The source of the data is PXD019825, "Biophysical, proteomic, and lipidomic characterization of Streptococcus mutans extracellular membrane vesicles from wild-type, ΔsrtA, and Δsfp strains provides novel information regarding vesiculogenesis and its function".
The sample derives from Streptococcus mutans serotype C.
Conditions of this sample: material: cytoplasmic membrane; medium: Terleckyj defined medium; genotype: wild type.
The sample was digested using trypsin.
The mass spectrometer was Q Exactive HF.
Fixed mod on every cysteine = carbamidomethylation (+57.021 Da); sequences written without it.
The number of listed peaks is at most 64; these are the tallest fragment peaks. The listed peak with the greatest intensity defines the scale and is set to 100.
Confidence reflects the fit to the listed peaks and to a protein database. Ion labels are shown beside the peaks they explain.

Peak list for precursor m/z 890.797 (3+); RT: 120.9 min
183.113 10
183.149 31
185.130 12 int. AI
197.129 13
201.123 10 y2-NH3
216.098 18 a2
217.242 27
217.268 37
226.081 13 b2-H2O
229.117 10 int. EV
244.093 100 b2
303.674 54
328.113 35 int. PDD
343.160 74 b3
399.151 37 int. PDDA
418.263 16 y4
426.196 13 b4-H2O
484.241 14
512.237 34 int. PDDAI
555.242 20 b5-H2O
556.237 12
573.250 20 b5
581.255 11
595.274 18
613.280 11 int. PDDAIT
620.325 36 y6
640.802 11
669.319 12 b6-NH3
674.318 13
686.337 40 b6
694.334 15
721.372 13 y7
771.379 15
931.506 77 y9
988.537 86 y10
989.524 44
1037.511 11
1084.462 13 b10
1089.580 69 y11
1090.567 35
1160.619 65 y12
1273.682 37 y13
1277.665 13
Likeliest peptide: NEVTEIPDDAITVIATGPLTSDSLAK [secure]
Modified residues: none
Molecular formula: C115H192N28O44
Bond coverage: 13 of 25
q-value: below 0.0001
Taxon: Streptococcus mutans
Neutral mass: 2669.369 Da
Residues the ladder does not order: N1-E2, T4-E5, P7-A10, I11-V13, P18-L19, S21-D22, S23-K26